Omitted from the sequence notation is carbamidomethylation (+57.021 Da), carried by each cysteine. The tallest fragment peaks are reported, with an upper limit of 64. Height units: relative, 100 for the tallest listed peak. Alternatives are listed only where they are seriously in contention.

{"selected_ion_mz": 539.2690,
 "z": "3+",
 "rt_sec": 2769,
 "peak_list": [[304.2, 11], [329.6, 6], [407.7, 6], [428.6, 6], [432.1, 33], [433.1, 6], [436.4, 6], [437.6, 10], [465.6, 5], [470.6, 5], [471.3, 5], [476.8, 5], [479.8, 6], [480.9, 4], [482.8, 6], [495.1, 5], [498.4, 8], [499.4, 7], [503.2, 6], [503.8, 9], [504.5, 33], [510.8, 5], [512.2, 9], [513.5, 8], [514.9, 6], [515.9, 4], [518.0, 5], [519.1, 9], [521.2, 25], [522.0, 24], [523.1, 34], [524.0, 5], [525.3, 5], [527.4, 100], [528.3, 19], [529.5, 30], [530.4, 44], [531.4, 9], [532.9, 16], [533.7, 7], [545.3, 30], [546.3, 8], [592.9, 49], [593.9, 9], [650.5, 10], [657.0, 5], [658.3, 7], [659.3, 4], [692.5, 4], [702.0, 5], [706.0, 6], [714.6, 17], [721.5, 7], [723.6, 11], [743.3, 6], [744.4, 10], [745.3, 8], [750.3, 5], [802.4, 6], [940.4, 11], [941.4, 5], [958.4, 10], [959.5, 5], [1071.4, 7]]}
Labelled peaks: 304.2 y2 +ER; 432.1 y3 +Q; 545.3 y4 +L; 658.3 y5 +L; 802.4 y7 +GS; 437.6 y8^2 +A; 723.6 y13^2; 743.3 b7; 407.7 b8^2 +A; 958.4 b10 +GS; 479.8 b10^2; 1071.4 b11 +L; 592.9 b12^2 +L; 657.0 b13^2 +Q; 650.5 y12-H2O^2; 940.4 b10-H2O; 527.4 b11-H2O^2 or y4-H2O; 433.1 y3 13C; 546.3 y4 13C; 959.5 b10 13C
Interpretation: VAQADEEAGSLLQER
Confidence: 99%
Modifications: none; Mass error: +0.1 ppm; Share of listed intensity explained: 42%; Order not fixed by the main ion series: V1-A2, Q3-E7, G9-S10, E14-R15

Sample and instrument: The proteins had been digested by trypsin. Which fragmentation method? CID. Fragments were measured at unit resolution, so match them within 0.5 m/z.